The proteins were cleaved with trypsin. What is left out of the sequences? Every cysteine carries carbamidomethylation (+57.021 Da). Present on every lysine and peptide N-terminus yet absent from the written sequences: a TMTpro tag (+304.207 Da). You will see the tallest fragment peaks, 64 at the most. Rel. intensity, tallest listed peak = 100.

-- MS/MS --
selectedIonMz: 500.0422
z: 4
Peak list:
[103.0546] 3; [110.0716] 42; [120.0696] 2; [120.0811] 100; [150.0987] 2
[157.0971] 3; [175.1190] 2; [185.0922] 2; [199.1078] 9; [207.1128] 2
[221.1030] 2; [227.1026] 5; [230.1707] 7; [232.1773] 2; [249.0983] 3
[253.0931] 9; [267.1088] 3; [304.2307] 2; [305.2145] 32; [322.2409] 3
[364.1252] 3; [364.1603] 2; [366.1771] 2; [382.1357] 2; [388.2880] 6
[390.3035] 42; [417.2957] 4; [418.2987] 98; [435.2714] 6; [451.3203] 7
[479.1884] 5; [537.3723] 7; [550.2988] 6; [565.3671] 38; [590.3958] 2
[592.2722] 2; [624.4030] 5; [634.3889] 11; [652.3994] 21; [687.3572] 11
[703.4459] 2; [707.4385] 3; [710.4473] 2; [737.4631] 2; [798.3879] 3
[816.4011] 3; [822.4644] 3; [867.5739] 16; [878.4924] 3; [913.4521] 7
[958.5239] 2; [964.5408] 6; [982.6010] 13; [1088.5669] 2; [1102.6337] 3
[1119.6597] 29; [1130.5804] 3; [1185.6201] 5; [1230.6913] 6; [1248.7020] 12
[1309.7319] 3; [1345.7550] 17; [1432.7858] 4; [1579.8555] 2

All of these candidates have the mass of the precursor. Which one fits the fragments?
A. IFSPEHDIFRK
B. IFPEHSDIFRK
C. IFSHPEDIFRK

It's A: IFSPEHDIFRK. Matching b and y ions: 13 for A, 8 for B and 10 for C.

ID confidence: confident, 99%
Ions assigned: 451.3203 is y1 | 867.5739 is y4 | 982.6010 is y5 | 1119.6597 is y6 | 1248.7020 is y7 | 1345.7550 is y8 | 1432.7858 is y9 | 1579.8555 is y10 | 418.2987 is b1 | 565.3671 is b2 | 652.3994 is b3 | 878.4924 is b5 | 1130.5804 is b7 | 590.3958 is y2-NH3 | 737.4631 is y3-NH3 | 1102.6337 is y6-NH3 | 1230.6913 is y7-H2O | 634.3889 is b3-H2O | 390.3035 is a1 | 537.3723 is a2 | 624.4030 is a3 | 157.0971 is internal SP-CO | 185.0922 is internal SP | 199.1078 is internal PE-CO | 227.1026 is internal PE | 249.0983 is internal EH-H2O | 253.0931 is internal HD | 267.1088 is internal EH | 364.1252 is internal EHD-H2O | 364.1603 is internal PEH | 366.1771 is internal HDI | 382.1357 is internal EHD | 479.1884 is internal PEHD | 592.2722 is internal PEHDI | 110.0716 is immonium H | 120.0811 is immonium F | 305.2145 is tag ion